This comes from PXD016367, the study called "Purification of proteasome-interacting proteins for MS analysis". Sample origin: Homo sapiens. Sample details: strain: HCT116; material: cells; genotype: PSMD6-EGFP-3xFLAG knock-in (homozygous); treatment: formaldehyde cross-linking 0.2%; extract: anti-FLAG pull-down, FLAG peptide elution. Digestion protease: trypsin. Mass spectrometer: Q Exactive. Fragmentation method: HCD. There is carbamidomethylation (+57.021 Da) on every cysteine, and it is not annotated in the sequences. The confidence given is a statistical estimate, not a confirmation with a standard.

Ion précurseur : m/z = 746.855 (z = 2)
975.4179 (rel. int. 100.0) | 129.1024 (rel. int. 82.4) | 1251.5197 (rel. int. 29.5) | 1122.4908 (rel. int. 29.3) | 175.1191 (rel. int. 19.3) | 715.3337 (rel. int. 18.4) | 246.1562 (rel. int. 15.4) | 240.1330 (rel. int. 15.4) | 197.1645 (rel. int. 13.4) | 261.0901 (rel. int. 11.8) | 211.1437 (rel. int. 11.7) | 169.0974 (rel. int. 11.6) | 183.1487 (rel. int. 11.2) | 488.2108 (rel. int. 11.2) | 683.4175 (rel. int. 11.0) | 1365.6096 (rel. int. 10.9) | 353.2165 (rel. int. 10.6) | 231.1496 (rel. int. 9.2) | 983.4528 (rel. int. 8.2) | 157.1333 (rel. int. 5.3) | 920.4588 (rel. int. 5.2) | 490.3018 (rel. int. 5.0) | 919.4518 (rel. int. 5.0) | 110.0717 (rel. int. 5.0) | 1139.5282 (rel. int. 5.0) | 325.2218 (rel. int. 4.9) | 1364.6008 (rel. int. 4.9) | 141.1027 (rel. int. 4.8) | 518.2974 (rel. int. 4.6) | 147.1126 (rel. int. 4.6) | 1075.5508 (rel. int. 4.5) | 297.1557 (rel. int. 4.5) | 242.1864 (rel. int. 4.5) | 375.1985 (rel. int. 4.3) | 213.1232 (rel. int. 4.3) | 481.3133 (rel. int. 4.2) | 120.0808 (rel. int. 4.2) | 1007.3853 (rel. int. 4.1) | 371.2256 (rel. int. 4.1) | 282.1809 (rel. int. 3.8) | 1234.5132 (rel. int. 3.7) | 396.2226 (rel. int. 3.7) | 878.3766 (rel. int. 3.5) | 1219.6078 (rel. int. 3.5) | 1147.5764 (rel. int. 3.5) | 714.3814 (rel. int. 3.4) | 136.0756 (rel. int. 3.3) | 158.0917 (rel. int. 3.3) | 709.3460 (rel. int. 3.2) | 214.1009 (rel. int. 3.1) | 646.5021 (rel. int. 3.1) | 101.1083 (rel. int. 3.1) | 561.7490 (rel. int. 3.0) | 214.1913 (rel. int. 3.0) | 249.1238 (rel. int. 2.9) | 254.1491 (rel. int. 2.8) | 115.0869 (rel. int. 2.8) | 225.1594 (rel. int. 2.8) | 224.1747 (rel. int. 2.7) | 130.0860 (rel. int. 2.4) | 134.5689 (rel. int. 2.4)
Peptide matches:
#1 KIEFPM(+31.99)PNEEAR (fairly confident, 90%)
Molecular formula: C64H101N17O22S
Monoisotopic mass: 1491.7028 Da
Explained intensity: 51%
Bond coverage: 9 of 11
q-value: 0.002
Taxon: Homo sapiens
Residues the ladder does not order: P7-E9
Annotation:
- 175.1191: y1
- 246.1562: y2
- 375.1985: y3
- 715.3337: y6
- 878.3766: y7
- 975.4179: y8
- 488.2108: y8^2
- 1122.4908: y9
- 561.7490: y9^2
- 1251.5197: y10
- 1364.6008: y11
- 242.1864: b2
- 371.2256: b3
- 518.2974: b4
- 158.0917: y1-NH3
- 1234.5132: y10-NH3
- 224.1747: b2-H2O
- 225.1594: b2-NH3
- 353.2165: b3-H2O
- 101.1083: a1
- 214.1913: a2
- 490.3018: a4
- 261.0901: internal PM(+31.99)
- 120.0808: imm(F)